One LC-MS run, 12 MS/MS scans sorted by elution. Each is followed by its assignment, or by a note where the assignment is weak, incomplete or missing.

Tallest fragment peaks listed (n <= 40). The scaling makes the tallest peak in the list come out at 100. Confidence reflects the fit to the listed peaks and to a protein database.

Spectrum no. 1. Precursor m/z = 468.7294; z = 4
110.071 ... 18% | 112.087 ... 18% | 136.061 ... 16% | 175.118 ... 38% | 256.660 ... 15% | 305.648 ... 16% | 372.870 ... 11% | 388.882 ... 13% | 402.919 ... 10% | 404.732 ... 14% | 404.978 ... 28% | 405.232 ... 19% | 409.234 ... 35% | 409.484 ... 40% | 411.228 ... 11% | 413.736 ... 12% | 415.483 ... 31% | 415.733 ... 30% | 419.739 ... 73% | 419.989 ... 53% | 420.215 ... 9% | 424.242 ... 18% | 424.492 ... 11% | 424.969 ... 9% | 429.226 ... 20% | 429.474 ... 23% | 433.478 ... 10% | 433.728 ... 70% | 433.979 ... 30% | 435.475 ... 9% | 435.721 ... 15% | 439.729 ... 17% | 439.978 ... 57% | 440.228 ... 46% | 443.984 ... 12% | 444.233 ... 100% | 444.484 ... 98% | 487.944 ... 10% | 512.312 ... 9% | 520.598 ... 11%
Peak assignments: no assignments
Match: no peptide assigned

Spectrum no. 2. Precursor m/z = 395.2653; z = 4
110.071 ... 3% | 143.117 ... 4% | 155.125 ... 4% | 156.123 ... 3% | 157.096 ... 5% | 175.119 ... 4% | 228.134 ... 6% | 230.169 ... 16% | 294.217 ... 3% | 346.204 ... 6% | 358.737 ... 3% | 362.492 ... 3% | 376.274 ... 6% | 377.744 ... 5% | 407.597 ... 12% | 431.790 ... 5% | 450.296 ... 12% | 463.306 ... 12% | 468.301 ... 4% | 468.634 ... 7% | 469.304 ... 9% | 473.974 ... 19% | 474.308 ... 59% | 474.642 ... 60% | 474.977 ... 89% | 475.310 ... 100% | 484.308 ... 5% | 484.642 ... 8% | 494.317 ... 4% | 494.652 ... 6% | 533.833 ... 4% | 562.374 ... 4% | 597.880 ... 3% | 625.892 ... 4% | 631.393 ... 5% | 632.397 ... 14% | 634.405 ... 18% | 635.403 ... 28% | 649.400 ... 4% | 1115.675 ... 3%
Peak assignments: no assignments
Match: none found

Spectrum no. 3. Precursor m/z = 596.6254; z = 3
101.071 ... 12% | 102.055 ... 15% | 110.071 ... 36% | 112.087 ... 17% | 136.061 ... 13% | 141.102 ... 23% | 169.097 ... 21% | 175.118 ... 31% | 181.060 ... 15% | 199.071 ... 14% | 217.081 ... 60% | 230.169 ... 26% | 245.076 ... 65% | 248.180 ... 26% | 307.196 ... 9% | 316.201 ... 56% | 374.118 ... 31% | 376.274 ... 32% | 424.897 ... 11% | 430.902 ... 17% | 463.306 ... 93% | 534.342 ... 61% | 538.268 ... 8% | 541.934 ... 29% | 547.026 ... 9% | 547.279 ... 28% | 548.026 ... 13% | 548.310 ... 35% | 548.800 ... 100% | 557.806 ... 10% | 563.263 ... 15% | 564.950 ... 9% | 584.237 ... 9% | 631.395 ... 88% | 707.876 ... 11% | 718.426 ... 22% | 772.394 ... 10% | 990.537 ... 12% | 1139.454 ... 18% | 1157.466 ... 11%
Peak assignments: no assignments
Match: none found

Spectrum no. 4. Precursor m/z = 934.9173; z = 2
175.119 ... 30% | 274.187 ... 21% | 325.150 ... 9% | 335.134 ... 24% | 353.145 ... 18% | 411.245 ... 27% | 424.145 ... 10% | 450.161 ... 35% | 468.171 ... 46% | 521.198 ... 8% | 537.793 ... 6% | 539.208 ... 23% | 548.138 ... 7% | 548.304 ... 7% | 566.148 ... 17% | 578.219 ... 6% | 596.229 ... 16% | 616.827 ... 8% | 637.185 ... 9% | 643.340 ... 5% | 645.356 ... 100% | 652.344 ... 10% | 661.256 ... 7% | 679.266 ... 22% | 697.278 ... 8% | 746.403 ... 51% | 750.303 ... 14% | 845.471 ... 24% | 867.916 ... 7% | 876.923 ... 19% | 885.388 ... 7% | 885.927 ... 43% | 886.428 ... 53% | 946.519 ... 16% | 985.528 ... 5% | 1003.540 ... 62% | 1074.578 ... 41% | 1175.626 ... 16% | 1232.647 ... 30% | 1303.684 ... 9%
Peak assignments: no assignments
Match: none found

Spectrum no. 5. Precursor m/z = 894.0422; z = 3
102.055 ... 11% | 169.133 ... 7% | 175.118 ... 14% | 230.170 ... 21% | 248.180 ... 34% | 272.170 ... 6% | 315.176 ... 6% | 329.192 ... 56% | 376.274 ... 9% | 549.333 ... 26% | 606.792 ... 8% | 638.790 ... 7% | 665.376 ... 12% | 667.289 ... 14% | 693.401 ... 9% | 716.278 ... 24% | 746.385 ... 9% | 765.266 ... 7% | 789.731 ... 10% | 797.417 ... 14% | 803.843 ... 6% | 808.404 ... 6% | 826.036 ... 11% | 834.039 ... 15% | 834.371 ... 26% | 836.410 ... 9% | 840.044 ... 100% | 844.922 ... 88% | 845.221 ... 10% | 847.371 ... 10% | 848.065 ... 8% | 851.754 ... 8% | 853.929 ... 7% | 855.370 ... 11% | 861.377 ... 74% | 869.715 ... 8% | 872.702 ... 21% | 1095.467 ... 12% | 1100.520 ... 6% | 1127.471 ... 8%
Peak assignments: no assignments
Match: none found

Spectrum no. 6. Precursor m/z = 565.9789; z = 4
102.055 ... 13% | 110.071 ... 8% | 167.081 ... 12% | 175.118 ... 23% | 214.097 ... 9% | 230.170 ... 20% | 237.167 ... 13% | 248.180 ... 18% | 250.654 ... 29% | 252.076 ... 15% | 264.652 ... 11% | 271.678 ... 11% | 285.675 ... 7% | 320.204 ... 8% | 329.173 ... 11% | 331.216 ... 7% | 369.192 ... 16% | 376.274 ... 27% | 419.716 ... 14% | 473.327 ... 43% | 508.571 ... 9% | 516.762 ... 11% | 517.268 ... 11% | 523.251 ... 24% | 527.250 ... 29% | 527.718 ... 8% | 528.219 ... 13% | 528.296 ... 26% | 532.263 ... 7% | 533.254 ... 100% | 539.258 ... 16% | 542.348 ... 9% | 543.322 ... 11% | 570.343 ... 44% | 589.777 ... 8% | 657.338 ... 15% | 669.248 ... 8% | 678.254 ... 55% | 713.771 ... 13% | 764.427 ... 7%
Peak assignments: no assignments
Match: unassigned

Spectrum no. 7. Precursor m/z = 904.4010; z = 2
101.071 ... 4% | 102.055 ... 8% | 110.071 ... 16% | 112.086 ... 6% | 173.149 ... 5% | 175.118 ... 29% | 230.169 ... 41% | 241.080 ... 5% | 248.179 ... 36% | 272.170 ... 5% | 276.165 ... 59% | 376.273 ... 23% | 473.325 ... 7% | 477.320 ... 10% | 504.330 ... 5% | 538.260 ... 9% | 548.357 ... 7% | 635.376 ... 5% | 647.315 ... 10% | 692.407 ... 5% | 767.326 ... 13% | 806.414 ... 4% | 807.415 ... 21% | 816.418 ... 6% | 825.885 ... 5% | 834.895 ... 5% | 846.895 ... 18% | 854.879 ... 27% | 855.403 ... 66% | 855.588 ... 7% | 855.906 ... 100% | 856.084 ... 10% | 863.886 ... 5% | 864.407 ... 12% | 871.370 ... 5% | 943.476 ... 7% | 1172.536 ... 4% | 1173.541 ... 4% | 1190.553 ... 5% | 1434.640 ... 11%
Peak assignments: no assignments
Match: not identified

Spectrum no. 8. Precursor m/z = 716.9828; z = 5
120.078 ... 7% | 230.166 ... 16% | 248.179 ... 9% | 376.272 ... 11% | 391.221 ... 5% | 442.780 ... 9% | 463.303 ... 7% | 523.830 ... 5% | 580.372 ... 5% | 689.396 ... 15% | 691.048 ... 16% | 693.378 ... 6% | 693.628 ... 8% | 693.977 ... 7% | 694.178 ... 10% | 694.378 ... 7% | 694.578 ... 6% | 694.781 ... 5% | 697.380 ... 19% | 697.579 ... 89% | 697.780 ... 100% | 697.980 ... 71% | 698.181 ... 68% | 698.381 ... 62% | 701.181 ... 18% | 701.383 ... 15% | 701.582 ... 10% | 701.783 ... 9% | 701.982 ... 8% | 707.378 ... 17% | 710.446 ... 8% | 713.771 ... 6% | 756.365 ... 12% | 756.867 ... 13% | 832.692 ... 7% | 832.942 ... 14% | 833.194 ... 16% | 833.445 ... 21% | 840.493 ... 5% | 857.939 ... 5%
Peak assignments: no assignments
Match: not identified

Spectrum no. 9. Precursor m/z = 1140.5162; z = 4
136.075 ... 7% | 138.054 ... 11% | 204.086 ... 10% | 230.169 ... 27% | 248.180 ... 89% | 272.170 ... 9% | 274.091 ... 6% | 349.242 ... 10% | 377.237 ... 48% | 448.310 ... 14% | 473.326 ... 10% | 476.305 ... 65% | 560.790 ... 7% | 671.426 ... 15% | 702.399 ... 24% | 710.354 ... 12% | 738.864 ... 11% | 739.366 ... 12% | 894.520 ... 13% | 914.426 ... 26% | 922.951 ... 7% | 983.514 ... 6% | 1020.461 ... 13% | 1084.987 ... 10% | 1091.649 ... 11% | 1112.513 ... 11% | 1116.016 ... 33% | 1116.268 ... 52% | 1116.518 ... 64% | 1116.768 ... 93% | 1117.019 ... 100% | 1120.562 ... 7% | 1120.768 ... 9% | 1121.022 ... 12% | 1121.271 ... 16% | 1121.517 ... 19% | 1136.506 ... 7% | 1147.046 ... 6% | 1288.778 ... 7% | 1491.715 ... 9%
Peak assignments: no assignments
Match: unknown

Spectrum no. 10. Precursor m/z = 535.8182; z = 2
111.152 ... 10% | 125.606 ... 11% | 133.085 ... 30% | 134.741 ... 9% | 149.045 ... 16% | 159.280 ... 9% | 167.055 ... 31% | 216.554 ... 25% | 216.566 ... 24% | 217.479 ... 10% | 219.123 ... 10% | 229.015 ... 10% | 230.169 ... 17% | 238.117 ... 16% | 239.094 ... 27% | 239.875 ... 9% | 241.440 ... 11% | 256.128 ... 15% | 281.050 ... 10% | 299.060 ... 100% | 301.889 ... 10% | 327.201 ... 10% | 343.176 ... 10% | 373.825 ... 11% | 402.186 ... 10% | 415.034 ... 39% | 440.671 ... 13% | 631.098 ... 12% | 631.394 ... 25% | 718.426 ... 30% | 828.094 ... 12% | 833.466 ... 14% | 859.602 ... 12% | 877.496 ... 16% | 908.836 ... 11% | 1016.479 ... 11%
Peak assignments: no assignments
Match: none found

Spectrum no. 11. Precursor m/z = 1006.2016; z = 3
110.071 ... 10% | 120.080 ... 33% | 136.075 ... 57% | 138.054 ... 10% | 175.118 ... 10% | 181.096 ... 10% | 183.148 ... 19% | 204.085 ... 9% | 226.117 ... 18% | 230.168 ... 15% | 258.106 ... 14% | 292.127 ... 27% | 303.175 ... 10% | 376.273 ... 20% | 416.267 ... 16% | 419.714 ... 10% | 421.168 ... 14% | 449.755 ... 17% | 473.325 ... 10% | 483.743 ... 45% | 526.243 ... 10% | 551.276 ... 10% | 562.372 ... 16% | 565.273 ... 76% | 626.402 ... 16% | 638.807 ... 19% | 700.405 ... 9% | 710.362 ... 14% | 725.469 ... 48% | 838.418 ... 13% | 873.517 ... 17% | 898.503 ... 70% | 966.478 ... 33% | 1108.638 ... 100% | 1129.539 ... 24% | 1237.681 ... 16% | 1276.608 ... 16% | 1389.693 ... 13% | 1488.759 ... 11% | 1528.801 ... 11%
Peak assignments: no assignments
Match: no reliable match

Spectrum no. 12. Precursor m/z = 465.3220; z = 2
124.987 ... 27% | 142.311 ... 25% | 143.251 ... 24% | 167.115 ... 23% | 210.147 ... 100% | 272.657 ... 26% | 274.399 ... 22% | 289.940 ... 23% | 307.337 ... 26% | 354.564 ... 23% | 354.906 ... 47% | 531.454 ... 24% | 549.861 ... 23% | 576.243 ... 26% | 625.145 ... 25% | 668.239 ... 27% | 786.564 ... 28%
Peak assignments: no assignments
Match: unassigned

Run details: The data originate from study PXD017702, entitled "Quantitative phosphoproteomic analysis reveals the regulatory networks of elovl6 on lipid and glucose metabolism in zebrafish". The sample derives from Danio rerio. The study asks how loss of the fatty acid elongase elovl6 rewires lipid and glucose metabolism in zebrafish liver. Livers of wild-type and elovl6 knockout fish (three fish pooled per sample, three samples per genotype) were analysed by transcriptomics, TMT proteomics and TMT phosphoproteomics. These runs are high-pH fractions of one TMT-labelled, phosphopeptide-enriched pool holding both genotypes. Conditions of this sample: material: liver; extract: IMAC phosphopeptide enrichment; tmt mix: wild type and elovl6 knockout livers. Protein cleavage by trypsin. Fragmentation: HCD; instrument: Q Exactive Plus.